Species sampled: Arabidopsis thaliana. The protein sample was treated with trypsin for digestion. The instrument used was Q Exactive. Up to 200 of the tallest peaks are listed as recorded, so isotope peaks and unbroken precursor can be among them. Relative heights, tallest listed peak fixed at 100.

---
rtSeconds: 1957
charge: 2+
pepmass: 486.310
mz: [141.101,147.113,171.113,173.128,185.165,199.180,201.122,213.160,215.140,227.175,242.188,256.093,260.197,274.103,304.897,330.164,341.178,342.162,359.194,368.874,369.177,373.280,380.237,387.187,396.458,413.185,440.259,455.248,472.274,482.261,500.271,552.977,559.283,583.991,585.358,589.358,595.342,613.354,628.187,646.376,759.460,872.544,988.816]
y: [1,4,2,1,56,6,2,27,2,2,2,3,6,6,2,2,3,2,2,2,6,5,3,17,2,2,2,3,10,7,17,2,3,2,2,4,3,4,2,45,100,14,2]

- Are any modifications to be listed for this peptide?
  None to report.

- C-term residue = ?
  That is lysine (K).

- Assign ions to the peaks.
  y1 = 147.113, y2 = 260.197, y3 = 373.280, y5 = 589.358, y6 = 646.376, y7 = 759.460, y7^2 = 380.237, y8 = 872.544, b2 = 213.160, y2-18 = 242.188, a2 = 185.165, internal LG = 171.113, internal LL-28 = 199.180, internal LL = 227.175, internal GSE-18 = 256.093, internal GSE = 274.103, internal SEL = 330.164, internal LGSE = 387.187

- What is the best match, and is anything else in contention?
  1. VLLGSELIK: secure, 99%

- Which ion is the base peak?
  You are looking at y7 at m/z 759.460, which corresponds to the last 7 residues (LGSELIK), charge 1+.

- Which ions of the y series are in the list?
  y1, y2, y3, y5, y6, y7 and y8.

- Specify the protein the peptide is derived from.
  Transcription regulator (NOT1, F4HVV6), residues 1082 to 1090; number of other genes with the same peptide: 4.